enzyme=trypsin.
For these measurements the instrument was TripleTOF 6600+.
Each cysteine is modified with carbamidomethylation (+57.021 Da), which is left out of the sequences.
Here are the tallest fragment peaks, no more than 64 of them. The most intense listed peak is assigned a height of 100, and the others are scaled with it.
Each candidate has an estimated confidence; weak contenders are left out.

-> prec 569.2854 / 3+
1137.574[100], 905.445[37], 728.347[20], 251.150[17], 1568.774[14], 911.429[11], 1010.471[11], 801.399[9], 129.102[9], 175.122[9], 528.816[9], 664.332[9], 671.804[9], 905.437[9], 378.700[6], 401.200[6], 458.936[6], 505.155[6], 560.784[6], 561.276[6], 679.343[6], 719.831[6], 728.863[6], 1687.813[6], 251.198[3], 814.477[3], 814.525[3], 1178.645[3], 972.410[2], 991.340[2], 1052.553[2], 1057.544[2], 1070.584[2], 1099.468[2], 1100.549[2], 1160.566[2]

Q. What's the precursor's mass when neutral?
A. 1704.834 Da, i.e. (m/z − 1.00728) × 3.

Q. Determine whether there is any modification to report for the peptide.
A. No reportable modification.

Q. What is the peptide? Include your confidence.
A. HLIGENHPEFQTQR, 99%

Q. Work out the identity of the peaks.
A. 175.122 (y1); 679.343 (y5); 905.445 (y7); 671.804 (y11++); 728.347 (y12++); 1568.774 (y13); 251.150 (b2); 664.332 (b6); 801.399 (b7); 401.200 (b7++); 719.831 (y12-NH3++); 1010.471 (b9-NH3)

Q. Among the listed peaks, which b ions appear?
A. b2, b6 and b7.

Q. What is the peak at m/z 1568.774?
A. The peak at m/z 1568.774 comes from y13, that is, the last 13 residues (LIGENHPEFQTQR), charge 1+.

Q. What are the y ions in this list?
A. y1, y5, y7, y11, y12 and y13.

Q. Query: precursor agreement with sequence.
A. A theoretical m/z of 569.2850 puts the error at +0.7 ppm.